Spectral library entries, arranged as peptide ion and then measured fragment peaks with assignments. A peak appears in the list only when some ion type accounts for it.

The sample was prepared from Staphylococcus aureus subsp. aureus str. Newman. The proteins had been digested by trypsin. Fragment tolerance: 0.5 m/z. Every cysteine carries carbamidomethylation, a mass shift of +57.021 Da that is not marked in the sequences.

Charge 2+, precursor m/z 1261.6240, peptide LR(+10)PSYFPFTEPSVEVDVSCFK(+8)
<p m="549.30" h="25"/> y4
<p m="599.41" h="8"/> a5
<p m="609.44" h="12"/> b5-H2O
<p m="627.49" h="9"/> b5
<p m="648.34" h="43"/> y5
<p m="746.49" h="19"/> a6
<p m="763.43" h="26"/> y6
<p m="774.46" h="28"/> b6
<p m="775.56" h="10"/> b6 iso1
<p m="862.49" h="22"/> y7
<p m="938.25" h="8"/> b16^2
<p m="973.54" h="9"/> y8-H2O
<p m="974.43" h="13"/> y8-NH3
<p m="990.55" h="12"/> a8
<p m="991.51" h="29"/> y8
<p m="992.42" h="11"/> y8 iso1
<p m="1018.59" h="8"/> b8
<p m="1101.59" h="22"/> b9-H2O
<p m="1248.65" h="100"/> b10
<p m="1249.79" h="44"/> b10 iso1
<p m="1274.67" h="20"/> y11
<p m="1275.63" h="17"/> y11 iso1
<p m="1414.78" h="8"/> b12-H2O
<p m="1503.85" h="12"/> a13
<p m="1504.82" h="14"/> y13
<p m="1531.89" h="28"/> b13
<p m="1532.87" h="16"/> b13 iso1
<p m="1660.87" h="28"/> b14
<p m="1661.90" h="23"/> b14 iso1
<p m="1749.00" h="31"/> y15
<p m="1749.93" h="26"/> y15 iso1
<p m="1760.02" h="15"/> b15
<p m="1761.09" h="15"/> b15 iso1
<p m="1857.12" h="8"/> b16-H2O
<p m="1874.95" h="87"/> b16
<p m="1876.02" h="52"/> b16 iso1
<p m="1974.12" h="25"/> b17
Certainty: 0.99